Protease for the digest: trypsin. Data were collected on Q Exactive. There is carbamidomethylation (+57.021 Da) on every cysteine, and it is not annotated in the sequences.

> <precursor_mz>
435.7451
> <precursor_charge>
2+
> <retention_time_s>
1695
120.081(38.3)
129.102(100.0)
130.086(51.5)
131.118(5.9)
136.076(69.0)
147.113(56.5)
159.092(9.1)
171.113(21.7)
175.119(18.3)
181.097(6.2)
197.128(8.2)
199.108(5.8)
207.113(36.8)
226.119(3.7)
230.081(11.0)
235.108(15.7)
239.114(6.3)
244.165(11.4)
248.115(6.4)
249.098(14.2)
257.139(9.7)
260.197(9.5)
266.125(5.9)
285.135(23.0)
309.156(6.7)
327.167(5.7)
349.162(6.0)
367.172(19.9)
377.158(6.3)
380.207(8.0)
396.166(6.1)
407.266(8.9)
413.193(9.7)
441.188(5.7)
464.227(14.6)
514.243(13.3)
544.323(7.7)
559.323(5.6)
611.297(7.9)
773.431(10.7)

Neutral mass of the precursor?
First m/z − 1.00728, then × 2: 869.476 Da.

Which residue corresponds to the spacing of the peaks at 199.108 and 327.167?
Gap of 128.059 observed, consistent with residue mass 128.059 for glutamine (Q).

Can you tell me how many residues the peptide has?
It contains 7 residues.

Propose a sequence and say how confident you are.
PTQHFIK (very high)

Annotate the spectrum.
y1-H2O (129.102), y1 (147.113), y1-NH3 (130.086), Imm-F (120.081), a2 (171.113), internal TQH (367.172), b4 (464.227), internal TQHF (514.243), y6 (773.431), internal QHF (413.193), y2 (260.197), y3 (407.266), b5 (611.297), y4 (544.323), b3-H2O (309.156), b2-H2O (181.097), internal TQH-H2O (349.162), b2 (199.108), b3 (327.167)

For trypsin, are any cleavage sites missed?
No site was missed.

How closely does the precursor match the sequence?
The calculated m/z comes out at 435.7452, for an error of -0.3 ppm.

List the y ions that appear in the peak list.
y1, y2, y3, y4 and y6.

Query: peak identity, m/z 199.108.
m/z 199.108 is assigned as b2, that is, the first 2 residues (PT), charge 1+.